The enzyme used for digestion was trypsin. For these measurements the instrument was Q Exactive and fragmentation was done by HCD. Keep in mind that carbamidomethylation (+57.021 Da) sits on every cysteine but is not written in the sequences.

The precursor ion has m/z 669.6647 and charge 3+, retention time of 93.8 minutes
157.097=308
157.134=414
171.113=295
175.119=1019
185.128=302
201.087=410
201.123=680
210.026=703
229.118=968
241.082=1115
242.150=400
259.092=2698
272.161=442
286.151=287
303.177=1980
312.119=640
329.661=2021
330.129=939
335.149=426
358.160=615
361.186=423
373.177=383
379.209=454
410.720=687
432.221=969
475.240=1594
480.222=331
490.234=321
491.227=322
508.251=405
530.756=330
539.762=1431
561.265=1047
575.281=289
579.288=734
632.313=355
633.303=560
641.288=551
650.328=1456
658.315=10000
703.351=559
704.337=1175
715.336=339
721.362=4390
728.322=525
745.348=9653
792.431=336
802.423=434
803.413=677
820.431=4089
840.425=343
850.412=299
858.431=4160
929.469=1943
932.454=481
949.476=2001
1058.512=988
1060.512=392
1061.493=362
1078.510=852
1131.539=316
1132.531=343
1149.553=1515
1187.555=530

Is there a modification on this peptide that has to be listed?
Nope.

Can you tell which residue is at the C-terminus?
R, arginine.

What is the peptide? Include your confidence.
QLHEAAAVEEALSPEEQR (very strong, 99%)

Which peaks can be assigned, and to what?
175.12 -> y(1) | 303.18 -> y(2) | 432.22 -> y(3) | 561.27 -> y(4) | 658.32 -> y(5) | 329.66 -> y(5)^2+ | 745.35 -> y(6) | 373.18 -> y(6)^2+ | 858.43 -> y(7) | 929.47 -> y(8) | 1058.51 -> y(9) | 1187.56 -> y(10) | 242.15 -> b(2) | 379.21 -> b(3) | 508.25 -> b(4) | 579.29 -> b(5) | 650.33 -> b(6) | 721.36 -> b(7) | 361.19 -> b(7)^2+ | 820.43 -> b(8) | 410.72 -> b(8)^2+ | 949.48 -> b(9) | 475.24 -> b(9)^2+ | 1078.51 -> b(10) | 539.76 -> b(10)^2+ | 1149.55 -> b(11) | 575.28 -> b(11)^2+ | 286.15 -> y(2)-NH3 | 641.29 -> y(5)-NH3 | 728.32 -> y(6)-NH3 | 840.43 -> y(7)-H2O | 491.23 -> b(4)-NH3 | 632.31 -> b(6)-H2O | 633.30 -> b(6)-NH3 | 703.35 -> b(7)-H2O | 704.34 -> b(7)-NH3 | 802.42 -> b(8)-H2O | 932.45 -> b(9)-NH3 | 1060.51 -> b(10)-H2O | 1061.49 -> b(10)-NH3 | 530.76 -> b(10)-H2O^2+ | 1131.54 -> b(11)-H2O | 1132.53 -> b(11)-NH3 | 792.43 -> a(8) | 157.13 -> int. AL-CO | 171.11 -> int. AV | 185.13 -> int. AL | 201.09 -> int. EA | 201.12 -> int. LS | 229.12 -> int. VE | 241.08 -> int. EE-H2O | 259.09 -> int. EE | 272.16 -> int. ALS | 312.12 -> int. EEA-H2O | 330.13 -> int. EEA | 358.16 -> int. VEE